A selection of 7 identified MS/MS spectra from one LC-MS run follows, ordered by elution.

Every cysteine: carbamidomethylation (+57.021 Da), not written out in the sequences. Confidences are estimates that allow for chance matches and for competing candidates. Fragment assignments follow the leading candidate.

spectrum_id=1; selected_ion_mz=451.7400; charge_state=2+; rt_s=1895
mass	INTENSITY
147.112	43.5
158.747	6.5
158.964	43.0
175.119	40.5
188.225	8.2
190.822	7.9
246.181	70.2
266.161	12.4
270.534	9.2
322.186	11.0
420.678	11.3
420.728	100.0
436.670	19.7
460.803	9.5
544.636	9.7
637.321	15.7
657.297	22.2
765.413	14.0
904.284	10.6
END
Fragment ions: 147.112 is y1, 246.181 is y2, 266.161 is b2, 637.321 is y5, 657.297 is b5, 765.413 is y6
Interpretation: HKFEDVK - very high, 99%
Cleavages seen: 4 of 6

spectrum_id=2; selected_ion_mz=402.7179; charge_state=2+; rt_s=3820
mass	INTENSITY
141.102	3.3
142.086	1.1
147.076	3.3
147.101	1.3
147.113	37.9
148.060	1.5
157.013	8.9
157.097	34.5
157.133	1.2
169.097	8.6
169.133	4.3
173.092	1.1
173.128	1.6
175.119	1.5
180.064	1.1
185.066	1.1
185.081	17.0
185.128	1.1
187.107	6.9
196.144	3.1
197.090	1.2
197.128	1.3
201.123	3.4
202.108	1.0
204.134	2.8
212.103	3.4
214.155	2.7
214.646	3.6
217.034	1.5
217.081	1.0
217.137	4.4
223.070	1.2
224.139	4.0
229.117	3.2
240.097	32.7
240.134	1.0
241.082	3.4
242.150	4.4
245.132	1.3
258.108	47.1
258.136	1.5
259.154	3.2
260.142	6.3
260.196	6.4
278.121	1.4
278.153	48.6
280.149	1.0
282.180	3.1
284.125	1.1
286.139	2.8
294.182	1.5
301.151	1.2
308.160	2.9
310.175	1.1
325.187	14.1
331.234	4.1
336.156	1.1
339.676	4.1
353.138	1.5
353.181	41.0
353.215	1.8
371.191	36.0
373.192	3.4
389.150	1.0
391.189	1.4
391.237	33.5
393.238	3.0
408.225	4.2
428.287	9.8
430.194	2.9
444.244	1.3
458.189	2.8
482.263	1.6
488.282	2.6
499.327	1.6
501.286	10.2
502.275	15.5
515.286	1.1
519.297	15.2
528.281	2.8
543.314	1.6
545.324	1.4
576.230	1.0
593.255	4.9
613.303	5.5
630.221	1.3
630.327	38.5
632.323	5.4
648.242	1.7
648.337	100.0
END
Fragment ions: 147.113 is y1, 157.097 is b2, 201.123 is int VE-CO, 214.155 is int QL-CO, 217.137 is int LM-CO, 229.117 is int VE, 240.097 is int EQ-H2O, 242.150 is int QL, 245.132 is int LM, 258.108 is int EQ, 260.142 is y2-H2O, 278.153 is y2, 286.139 is b3, 353.181 is int EQL-H2O, 371.191 is int EQL, 373.192 is int QLM, 391.237 is y3, 501.286 is y4-H2O, 519.297 is y4, 630.327 is y5-H2O, 648.337 is y5
Interpretation: GVEQLMK - very high, 99%
Cleavages seen: 5 of 6

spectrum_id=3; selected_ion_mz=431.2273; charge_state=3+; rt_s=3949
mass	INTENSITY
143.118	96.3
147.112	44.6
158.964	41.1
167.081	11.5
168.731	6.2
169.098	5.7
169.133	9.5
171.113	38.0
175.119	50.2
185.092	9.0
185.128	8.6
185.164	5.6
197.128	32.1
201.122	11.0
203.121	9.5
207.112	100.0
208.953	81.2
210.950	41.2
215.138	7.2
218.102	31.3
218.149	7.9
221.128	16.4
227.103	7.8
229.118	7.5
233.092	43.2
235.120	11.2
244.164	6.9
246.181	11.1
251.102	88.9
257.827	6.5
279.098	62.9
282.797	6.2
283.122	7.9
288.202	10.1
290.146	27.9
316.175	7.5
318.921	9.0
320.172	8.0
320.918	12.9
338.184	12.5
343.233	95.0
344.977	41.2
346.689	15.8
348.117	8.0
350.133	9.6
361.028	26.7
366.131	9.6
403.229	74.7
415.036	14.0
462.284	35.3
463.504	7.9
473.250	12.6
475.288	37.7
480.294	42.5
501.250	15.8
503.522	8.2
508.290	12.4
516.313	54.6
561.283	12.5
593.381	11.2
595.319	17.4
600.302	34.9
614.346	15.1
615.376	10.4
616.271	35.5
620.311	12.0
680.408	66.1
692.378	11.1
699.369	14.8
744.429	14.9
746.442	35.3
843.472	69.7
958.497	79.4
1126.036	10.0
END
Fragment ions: 143.118 is a2, 147.112 is y1, 171.113 is b2, 246.181 is y2, 320.172 is y8 3+, 338.184 is int SIH, 343.233 is y3, 348.117 is int DYS-H2O, 350.133 is int AYD, 366.131 is int DYS, 462.284 is y4-H2O, 480.294 is y4, 561.283 is y9 2+, 593.381 is y5, 680.408 is y6, 843.472 is y7, 958.497 is y8
Interpretation: VAYDYSIHPVK - very high, 99%
Cleavages seen: 9 of 10

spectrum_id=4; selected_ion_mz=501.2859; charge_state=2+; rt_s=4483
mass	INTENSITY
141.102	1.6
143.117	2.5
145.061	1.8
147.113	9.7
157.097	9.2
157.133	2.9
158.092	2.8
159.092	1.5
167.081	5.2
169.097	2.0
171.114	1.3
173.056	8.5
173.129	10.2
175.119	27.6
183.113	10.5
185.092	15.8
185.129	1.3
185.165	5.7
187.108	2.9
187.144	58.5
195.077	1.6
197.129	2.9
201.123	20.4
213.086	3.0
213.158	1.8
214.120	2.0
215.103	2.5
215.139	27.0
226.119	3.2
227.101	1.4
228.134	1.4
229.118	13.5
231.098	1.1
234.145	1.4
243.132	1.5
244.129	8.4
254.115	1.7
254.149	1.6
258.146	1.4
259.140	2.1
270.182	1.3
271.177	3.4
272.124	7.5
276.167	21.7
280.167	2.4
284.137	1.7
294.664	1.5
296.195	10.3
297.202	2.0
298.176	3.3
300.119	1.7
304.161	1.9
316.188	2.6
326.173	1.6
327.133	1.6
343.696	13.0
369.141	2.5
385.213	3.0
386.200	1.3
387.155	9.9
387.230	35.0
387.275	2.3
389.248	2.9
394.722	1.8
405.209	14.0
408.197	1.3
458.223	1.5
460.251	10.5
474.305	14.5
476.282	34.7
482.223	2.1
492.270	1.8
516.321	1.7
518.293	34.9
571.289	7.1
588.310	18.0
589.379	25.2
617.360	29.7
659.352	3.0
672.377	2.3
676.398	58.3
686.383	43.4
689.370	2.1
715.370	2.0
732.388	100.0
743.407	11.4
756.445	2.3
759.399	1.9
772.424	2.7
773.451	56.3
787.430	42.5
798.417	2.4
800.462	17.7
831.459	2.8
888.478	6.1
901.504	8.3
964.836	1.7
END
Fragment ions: 158.092 is y1-NH3, 175.119 is y1, 201.123 is a2, 229.118 is b2, 271.177 is y2-NH3, 298.176 is a3, 300.119 is int DPS, 326.173 is b3, 387.230 is y7 2+, 389.248 is y3, 476.282 is y4, 676.398 is y6, 773.451 is y7, 888.478 is y8
Interpretation: IDPSISTIR - very high, 98%
Cleavages seen: 6 of 8
Probably co-isolated: VTLVQGIDR [z=2] - 460.251 is y4, 588.310 is y5, 800.462 is y7, 901.504 is y8

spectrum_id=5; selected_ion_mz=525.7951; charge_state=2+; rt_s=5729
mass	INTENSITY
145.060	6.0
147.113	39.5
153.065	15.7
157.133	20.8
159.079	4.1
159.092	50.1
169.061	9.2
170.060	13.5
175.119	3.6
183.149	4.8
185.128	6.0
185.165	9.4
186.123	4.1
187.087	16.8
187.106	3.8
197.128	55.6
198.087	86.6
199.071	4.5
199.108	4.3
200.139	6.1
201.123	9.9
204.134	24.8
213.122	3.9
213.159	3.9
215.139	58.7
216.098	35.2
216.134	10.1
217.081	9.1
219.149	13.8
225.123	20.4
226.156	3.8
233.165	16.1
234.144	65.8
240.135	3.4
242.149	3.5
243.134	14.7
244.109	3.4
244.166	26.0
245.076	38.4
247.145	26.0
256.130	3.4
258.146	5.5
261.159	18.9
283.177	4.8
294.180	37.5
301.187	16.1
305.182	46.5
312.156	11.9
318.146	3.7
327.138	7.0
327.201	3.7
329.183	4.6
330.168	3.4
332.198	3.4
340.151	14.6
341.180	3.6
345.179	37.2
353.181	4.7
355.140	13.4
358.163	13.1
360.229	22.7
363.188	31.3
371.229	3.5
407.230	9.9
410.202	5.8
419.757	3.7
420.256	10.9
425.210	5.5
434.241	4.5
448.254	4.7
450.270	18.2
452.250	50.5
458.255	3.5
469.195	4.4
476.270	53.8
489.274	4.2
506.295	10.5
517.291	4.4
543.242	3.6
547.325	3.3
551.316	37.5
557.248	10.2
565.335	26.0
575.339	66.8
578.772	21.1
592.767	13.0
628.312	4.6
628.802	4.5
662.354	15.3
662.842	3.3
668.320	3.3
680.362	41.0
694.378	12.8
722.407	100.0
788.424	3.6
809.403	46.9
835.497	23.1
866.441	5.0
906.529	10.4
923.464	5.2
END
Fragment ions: 145.060 is b2, 147.113 is y1, 198.087 is b3-H2O, 216.098 is b3, 216.134 is y2-H2O, 234.144 is y2, 301.187 is a4, 312.156 is int IES-H2O, 329.183 is b4, 330.168 is int IES, 332.198 is int ALF, 345.179 is y3-H2O, 360.229 is int LFV, 363.188 is y3, 476.270 is y4, 489.274 is int FVIE, 575.339 is y5, 722.407 is y6, 835.497 is y7, 906.529 is y8
Interpretation: GSALFVIESK - very high, 99%
Cleavages seen: 8 of 9
Probably co-isolated: EIDEIFTGK [z=2] - 204.134 is y2, 243.134 is b2, 305.182 is y3, 358.163 is b3, 452.250 is y4, 565.335 is y5, 694.378 is y6, 809.403 is y7

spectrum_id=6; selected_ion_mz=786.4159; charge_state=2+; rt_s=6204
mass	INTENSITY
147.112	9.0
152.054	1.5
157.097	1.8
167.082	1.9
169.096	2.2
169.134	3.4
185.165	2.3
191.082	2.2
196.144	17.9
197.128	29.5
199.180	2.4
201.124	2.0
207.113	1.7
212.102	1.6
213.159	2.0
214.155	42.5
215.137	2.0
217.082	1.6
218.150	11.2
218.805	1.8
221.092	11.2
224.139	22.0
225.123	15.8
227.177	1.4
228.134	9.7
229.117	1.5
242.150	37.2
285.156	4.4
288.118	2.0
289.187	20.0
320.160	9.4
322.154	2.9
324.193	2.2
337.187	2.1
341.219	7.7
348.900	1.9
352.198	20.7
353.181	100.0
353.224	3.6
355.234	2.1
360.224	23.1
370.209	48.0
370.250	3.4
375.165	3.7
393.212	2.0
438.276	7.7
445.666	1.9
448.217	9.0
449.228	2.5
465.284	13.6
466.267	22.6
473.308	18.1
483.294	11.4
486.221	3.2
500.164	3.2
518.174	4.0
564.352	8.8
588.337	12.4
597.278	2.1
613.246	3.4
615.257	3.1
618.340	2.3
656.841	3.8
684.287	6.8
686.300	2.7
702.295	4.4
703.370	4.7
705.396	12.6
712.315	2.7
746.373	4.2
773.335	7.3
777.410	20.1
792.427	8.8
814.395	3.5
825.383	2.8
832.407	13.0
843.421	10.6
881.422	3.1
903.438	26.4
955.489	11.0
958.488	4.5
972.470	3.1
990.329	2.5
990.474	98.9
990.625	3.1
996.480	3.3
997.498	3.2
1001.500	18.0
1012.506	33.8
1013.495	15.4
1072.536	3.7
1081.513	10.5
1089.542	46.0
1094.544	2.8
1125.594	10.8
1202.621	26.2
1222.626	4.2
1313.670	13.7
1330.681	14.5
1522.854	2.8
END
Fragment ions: 147.112 is y1, 185.165 is int LV-CO, 201.124 is y2-NH3, 213.159 is int LV, 214.155 is a2, 218.150 is y2, 224.139 is b2-H2O, 225.123 is b2-NH3, 229.117 is int DL, 242.150 is b2, 288.118 is int SAE, 289.187 is y3, 341.219 is int QLV, 352.198 is b3-H2O, 353.181 is b3-NH3, 355.234 is int LQL, 360.224 is y4, 370.209 is b3, 465.284 is b4-H2O, 466.267 is b4-NH3, 473.308 is y5, 483.294 is b4, 564.352 is b5-H2O, 588.337 is y6, 656.841 is y13-H2O 2+, 703.370 is y7, 777.410 is p-H2O 2+, 814.395 is y8-H2O, 832.407 is y8, 903.438 is y9, 972.470 is y10-H2O, 990.474 is y10, 1081.513 is b10-H2O, 1089.542 is y11, 1202.621 is y12, 1313.670 is y13-NH3, 1330.681 is y13
Interpretation: QLQLVSAEDDLAAAK - very high, 99%
Cleavages seen: 13 of 14

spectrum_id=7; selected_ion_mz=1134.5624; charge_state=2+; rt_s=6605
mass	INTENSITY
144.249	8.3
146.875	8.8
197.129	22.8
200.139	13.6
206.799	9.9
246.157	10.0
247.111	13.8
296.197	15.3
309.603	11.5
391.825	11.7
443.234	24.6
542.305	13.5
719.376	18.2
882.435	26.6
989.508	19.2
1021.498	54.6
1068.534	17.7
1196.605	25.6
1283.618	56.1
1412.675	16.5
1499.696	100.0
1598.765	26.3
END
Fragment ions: 197.129 is int PV, 200.139 is a2, 246.157 is y2, 247.111 is int VM[+15.9949], 296.197 is int PVV, 443.234 is int PVVM[+15.9949], 542.305 is int PVVM[+15.9949]V, 719.376 is y7, 882.435 is y8, 1068.534 is y10, 1196.605 is y12, 1283.618 is y13, 1412.675 is y14, 1499.696 is y15, 1598.765 is y16
Interpretation: NIPVVM[+15.9949]VSESGASVYSASEVAR - high, 90%
Cleavages seen: 9 of 21

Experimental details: Conditions of this sample: organism: Bdellovibrio bacteriovorus; material: cells; extract: whole cell extract; method: Q Exactive, HCD, 120 min gradient. The proteins underwent trypsin digestion. The data were collected using HCD fragmentation.